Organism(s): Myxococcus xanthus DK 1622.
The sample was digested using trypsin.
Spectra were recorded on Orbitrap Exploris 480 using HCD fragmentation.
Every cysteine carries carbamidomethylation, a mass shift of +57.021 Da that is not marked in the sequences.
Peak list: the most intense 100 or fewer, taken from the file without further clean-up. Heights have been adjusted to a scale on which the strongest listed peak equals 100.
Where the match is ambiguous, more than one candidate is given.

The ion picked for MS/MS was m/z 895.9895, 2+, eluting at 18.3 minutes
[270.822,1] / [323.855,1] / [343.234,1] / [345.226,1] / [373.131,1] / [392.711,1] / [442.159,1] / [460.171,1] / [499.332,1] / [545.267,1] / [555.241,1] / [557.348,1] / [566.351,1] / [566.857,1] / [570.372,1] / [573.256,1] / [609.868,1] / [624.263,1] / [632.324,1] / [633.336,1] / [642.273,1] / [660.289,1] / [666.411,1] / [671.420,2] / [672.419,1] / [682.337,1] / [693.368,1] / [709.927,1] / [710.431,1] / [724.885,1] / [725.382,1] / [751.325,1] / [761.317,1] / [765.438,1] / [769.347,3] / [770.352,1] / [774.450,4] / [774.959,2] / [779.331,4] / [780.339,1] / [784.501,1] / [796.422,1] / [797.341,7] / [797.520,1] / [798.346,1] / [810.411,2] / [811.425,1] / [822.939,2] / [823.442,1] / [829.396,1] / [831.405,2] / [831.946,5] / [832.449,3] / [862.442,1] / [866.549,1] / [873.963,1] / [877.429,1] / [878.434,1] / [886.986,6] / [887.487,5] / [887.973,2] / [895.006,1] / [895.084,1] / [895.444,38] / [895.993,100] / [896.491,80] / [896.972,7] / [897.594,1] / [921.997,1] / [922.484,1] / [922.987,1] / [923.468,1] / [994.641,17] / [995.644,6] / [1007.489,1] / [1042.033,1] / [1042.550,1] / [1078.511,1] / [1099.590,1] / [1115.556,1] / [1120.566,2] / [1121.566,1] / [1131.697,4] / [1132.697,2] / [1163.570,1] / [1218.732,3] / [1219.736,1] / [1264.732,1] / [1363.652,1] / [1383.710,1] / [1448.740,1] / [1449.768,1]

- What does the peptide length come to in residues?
  Number of residues: 17.

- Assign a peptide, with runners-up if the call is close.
  AGDESLSHPLLTARPVK
Reliability: 99%
Close rivals: none in contention

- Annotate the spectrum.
  343.234 y3 | 499.332 y4 | 570.372 y5 | 671.420 y6 | 784.501 y7 | 897.594 y8 | 994.641 y9 | 1131.697 y10 | 566.351 y10(2+) | 1218.732 y11 | 609.868 y11(2+) | 666.411 y12(2+) | 709.927 y13(2+) | 774.450 y14(2+) | 373.131 b4 | 460.171 b5 | 573.256 b6 | 660.289 b7 | 797.341 b8 | 1007.489 b10 | 1120.566 b11 | 1448.740 b14 | 724.885 b14(2+) | 822.939 b16(2+) | 557.348 y10-18(2+) | 765.438 y14-18(2+) | 442.159 b5-18 | 555.241 b6-18 | 642.273 b7-18 | 779.331 b8-18 | 769.347 a8 | 886.986 p-18(2+) | 895.993 p(2+) | 566.857 y10(2+) M+1 | 672.419 y6 M+1 | 710.431 y13(2+) M+1 | 725.382 b14(2+) M+1 | 770.352 a8 M+1 | 780.339 b8-18 M+1 | 798.346 b8 M+1 | 823.442 b16(2+) M+1 | 887.487 p-18(2+) M+1 | 896.491 p(2+) M+1 | 995.644 y9 M+1 | 1121.566 b11 M+1 | 1132.697 y10 M+1 | 1219.736 y11 M+1

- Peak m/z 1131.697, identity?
  m/z 1131.697 corresponds to y10, i.e. the last 10 residues (HPLLTARPVK), charge 1+.

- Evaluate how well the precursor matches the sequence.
  The m/z calculates to 895.9916, so the error is -2.3 ppm.

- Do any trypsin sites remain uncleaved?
  Zero missed sites.

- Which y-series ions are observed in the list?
  y3, y4, y5, y6, y7, y8, y9, y10, y11, y12, y13 and y14.